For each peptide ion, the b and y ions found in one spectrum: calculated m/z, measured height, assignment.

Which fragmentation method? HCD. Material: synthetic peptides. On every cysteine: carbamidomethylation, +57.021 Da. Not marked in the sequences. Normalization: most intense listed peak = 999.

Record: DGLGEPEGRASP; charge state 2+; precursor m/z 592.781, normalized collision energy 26
1) 116.071  131 (y(1))
2) 173.056  18 (b(2))
3) 203.103  31 (y(2))
4) 286.140  167 (b(3))
5) 343.161  101 (b(4))
6) 357.182  121 (y(7)^2+)
7) 421.704  4 (y(8)^2+)
8) 430.241  4 (y(4))
9) 450.215  9 (y(9)^2+)
10) 472.204  226 (b(5))
11) 487.262  42 (y(5))
12) 491.733  11 (b(10)^2+)
13) 506.757  24 (y(10)^2+)
14) 535.249  47 (b(11)^2+)
15) 569.257  5 (b(6))
16) 616.305  19 (y(6))
17) 698.299  8 (b(7))
18) 713.358  999 (y(7))
19) 842.400  58 (y(8))
20) 899.422  264 (y(9))
21) 911.422  11 (b(9))
22) 982.459  26 (b(10))
23) 1012.506  3 (y(10))
24) 1069.491  94 (b(11))

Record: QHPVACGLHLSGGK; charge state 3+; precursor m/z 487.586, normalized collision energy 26
1) 147.113  35 (y(1))
2) 261.156  10 (y(3))
3) 266.125  95 (b(2))
4) 299.669  58 (y(6)^2+)
5) 348.188  42 (y(4))
6) 461.272  40 (y(5))
7) 464.737  23 (y(9)^2+)
8) 500.256  104 (y(10)^2+)
9) 549.790  44 (y(11)^2+)
10) 598.316  999 (y(12)^2+)
11) 657.822  25 (b(13)^2+)
12) 666.846  9 (y(13)^2+)
13) 768.436  37 (y(8))
14) 928.467  45 (y(9))
15) 999.504  142 (y(10))
16) 1098.572  19 (y(11))

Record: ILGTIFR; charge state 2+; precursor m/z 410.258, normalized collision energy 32
1) 175.119  115 (y(1))
2) 227.175  68 (b(2))
3) 284.197  8 (b(3))
4) 322.187  38 (y(2))
5) 435.271  37 (y(3))
6) 536.319  46 (y(4))
7) 593.341  999 (y(5))
8) 706.425  383 (y(6))

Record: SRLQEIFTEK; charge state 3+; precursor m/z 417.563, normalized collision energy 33
1) 147.113  509 (y(1))
2) 244.140  275 (b(2))
3) 262.639  46 (y(4)^2+)
4) 276.155  236 (y(2))
5) 307.666  50 (b(5)^2+)
6) 357.224  154 (b(3))
7) 377.203  431 (y(3))
8) 485.283  467 (b(4))
9) 524.271  708 (y(4))
10) 614.326  999 (b(5))
11) 637.356  140 (y(5))
12) 727.410  67 (b(6))
13) 766.398  58 (y(6))